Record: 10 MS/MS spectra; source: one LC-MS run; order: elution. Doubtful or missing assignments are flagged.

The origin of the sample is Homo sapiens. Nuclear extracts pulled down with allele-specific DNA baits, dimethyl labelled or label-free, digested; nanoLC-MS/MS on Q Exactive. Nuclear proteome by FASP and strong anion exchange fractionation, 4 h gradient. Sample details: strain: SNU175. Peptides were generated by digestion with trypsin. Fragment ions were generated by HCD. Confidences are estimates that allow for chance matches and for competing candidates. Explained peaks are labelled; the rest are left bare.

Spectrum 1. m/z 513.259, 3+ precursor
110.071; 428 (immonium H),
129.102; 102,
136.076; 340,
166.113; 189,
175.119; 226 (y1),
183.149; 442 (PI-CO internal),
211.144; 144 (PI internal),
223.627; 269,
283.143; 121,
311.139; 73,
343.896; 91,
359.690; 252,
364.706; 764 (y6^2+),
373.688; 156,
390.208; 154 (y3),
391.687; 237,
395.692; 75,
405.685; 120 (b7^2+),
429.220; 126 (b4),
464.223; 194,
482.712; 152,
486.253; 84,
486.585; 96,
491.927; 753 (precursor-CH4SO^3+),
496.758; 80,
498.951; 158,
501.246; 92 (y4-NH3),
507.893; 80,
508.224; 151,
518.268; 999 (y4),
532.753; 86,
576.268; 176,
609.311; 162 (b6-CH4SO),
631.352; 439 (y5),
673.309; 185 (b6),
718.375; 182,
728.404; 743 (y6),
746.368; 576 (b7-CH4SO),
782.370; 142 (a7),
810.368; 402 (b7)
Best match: GNTRPM[+15.9949]HPIQQSR 0.99
PTMs: oxidation on M6
Theoretical neutral mass: 1536.7579 Da
Cleavages seen: 7 of 12
Source protein: Ataxin-7 (ATXN7, O15265)
Species: Homo sapiens
Observed mass: 1536.755 Da

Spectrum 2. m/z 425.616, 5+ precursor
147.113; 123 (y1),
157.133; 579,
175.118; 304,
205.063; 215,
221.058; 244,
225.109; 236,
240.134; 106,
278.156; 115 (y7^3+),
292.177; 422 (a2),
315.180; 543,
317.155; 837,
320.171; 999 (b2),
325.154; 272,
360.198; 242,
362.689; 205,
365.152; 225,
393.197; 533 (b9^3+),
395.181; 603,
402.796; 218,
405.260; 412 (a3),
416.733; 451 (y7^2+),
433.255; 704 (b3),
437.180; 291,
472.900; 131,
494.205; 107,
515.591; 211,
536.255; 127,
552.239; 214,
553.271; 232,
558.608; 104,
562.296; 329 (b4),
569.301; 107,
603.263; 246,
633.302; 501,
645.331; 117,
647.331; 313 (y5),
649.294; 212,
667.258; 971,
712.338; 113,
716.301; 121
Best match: RYLEEQKTEN[+0.9840]GKDKEQK 0.80; else RYLEEQ[+0.9840]KTENGKDKEQK 0.05
These differ only in where the modification sits.
Source protein: Thyroid hormone receptor-associated protein 3 (THRAP3, Q9Y2W1)
Species: Homo sapiens
Observed mass: 2123.044 Da

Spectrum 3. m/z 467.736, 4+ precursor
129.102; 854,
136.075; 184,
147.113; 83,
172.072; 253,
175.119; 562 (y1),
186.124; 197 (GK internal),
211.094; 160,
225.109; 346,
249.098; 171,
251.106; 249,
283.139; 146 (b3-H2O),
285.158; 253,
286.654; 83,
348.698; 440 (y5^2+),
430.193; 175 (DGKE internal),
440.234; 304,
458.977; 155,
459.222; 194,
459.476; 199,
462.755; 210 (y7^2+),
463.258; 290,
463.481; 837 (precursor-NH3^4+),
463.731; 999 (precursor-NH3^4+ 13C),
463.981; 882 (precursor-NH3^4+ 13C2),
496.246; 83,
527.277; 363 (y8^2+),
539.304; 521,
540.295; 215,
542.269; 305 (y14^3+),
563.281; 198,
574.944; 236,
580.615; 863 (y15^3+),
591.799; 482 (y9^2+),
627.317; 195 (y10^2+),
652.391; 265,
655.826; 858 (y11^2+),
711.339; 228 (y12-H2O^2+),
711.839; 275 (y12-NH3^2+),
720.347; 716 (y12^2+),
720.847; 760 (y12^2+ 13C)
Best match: KDGKEGAEEIDRHVER 0.99
PTMs: none
Theoretical neutral mass: 1866.9184 Da
Cleavages seen: 10 of 15
Source protein: Pre-mRNA-splicing factor 38B (PRPF38B, Q5VTL8)
Species: Homo sapiens
Observed mass: 1866.915 Da

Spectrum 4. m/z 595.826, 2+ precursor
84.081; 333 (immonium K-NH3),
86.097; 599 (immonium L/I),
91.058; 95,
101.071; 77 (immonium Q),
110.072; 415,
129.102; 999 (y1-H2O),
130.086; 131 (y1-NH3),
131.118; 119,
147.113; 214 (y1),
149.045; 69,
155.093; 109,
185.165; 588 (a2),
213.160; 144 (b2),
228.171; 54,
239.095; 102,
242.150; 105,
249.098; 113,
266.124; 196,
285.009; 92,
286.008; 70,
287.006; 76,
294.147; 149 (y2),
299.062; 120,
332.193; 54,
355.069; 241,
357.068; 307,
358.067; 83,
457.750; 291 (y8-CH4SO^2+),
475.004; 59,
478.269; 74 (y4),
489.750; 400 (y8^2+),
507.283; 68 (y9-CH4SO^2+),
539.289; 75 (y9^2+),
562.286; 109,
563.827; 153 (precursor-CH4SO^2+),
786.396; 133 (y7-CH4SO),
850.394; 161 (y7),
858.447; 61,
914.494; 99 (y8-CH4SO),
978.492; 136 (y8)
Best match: LVKDQEALM[+15.9949]K 0.99
PTMs: oxidation on M9
Theoretical neutral mass: 1189.6377 Da
Cleavages seen: 6 of 9
Source protein: Myb-binding protein 1A (MYBBP1A, Q9BQG0)
Species: Homo sapiens
Observed mass: 1189.637 Da

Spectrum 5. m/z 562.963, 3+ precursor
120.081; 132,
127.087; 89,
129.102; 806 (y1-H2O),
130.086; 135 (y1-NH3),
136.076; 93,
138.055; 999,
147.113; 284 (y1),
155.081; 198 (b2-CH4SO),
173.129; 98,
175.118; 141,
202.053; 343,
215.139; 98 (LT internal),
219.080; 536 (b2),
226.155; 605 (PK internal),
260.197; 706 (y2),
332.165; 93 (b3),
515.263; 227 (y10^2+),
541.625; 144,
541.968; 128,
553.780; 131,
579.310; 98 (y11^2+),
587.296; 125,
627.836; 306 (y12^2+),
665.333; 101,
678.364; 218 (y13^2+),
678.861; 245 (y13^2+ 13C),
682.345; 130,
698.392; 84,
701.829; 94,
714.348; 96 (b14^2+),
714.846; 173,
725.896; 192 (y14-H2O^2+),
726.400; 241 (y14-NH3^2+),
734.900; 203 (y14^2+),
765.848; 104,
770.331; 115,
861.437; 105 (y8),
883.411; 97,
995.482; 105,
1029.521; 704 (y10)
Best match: AM[+15.9949]LTPKPAGGDEKDIK 0.99
PTMs: oxidation on M2
Theoretical neutral mass: 1685.8658 Da
Cleavages seen: 8 of 15
Source protein: Proliferation marker protein Ki-67 (MKI67, P46013)
Species: Homo sapiens
Observed mass: 1685.867 Da

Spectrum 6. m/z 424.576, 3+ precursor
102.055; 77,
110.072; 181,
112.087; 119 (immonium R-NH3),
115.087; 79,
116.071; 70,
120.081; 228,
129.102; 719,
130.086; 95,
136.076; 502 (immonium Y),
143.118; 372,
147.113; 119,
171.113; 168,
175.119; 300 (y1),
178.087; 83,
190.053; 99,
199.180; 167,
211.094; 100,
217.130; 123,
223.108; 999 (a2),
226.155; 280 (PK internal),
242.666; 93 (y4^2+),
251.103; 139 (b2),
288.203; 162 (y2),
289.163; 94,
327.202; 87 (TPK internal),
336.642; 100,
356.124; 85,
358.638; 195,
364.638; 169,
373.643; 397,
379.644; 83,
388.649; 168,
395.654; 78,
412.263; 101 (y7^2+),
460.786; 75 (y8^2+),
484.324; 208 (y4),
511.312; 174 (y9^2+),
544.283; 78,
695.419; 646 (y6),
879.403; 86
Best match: SYTPKPNPVIR 0.99
PTMs: none
Theoretical neutral mass: 1270.7034 Da
Cleavages seen: 7 of 10
Source protein: MAX gene-associated protein (MGA, Q8IWI9)
Species: Homo sapiens
Observed mass: 1270.706 Da

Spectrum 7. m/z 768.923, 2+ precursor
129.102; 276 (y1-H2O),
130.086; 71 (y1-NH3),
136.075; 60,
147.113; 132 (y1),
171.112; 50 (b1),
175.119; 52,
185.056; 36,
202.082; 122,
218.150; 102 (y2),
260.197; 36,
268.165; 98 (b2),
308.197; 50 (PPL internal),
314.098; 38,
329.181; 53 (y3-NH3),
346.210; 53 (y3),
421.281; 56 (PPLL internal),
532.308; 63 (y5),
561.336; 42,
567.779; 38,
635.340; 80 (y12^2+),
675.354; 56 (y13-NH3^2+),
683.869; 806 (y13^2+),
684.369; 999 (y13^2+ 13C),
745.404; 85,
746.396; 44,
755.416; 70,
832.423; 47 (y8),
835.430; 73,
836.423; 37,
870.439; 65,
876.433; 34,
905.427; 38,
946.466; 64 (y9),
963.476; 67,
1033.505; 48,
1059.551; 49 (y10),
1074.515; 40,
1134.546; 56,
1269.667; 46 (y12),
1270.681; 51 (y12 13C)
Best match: [+42.0106]-KPPLLNNADSVQAK 0.95
PTMs: acetylation on the N-terminus
Theoretical neutral mass: 1535.8308 Da
Cleavages seen: 9 of 13
Source protein: Poly [ADP-ribose] polymerase 1 (PARP1, P09874)
Species: Homo sapiens
Observed mass: 1535.831 Da

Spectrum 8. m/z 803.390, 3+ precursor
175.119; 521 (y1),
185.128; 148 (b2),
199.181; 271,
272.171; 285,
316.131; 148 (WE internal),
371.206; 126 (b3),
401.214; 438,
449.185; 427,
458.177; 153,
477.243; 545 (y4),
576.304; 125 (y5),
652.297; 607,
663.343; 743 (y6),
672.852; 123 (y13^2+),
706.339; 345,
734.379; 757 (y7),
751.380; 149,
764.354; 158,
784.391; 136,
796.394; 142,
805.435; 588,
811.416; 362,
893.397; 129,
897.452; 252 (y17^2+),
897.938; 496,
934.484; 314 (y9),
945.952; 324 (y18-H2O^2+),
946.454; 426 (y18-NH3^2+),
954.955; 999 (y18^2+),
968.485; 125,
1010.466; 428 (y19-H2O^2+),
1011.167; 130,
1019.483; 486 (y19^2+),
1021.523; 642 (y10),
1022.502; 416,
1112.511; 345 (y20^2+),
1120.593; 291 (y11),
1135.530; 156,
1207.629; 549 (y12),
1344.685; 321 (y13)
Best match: ALWEN[+0.9840]GTYQHSVSSLASVSSQR 0.80; else ALWENGTYQ[+0.9840]HSVSSLASVSSQR 0.20
These differ only in where the modification sits.
Source protein: Protein FAM83B (FAM83B, Q5T0W9)
Species: Homo sapiens
Observed mass: 2407.148 Da

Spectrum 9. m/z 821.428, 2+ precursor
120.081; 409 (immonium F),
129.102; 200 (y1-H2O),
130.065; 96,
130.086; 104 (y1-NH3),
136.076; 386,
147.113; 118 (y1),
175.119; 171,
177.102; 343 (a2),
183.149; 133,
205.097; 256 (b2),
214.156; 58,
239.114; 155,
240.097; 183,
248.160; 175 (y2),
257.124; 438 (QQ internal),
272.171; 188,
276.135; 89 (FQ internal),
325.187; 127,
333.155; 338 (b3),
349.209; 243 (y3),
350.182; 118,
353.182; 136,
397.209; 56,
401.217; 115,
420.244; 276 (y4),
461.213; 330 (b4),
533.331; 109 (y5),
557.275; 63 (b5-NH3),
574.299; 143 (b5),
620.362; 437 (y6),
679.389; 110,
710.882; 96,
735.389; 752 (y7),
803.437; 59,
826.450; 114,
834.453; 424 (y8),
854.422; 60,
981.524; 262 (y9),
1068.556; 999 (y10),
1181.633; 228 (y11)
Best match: GFQQISFVN[+0.9840]SIATTK 0.99
PTMs: deamidation on N9
Theoretical neutral mass: 1640.8410 Da
Cleavages seen: 13 of 14
Source protein: DNA topoisomerase 2-beta (TOP2B, Q02880)
Species: Homo sapiens
Observed mass: 1640.841 Da

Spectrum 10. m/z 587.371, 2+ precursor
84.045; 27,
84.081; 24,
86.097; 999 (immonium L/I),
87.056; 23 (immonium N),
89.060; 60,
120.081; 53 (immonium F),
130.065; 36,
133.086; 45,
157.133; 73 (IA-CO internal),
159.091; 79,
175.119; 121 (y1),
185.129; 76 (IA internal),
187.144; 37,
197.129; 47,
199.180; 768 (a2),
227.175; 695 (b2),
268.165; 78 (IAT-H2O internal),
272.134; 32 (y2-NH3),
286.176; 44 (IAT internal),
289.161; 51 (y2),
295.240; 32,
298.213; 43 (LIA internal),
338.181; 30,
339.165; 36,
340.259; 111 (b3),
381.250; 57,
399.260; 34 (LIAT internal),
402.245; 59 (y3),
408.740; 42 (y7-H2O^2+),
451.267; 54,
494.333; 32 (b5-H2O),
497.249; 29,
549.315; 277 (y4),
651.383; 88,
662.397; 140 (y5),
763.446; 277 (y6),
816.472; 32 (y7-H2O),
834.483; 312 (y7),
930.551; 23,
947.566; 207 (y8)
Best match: LLIATIFLNR 0.99
PTMs: none
Theoretical neutral mass: 1172.7281 Da
Cleavages seen: 8 of 9
Source protein: Methyl-CpG-binding domain protein 4 (MBD4, O95243)
Species: Homo sapiens
Observed mass: 1172.727 Da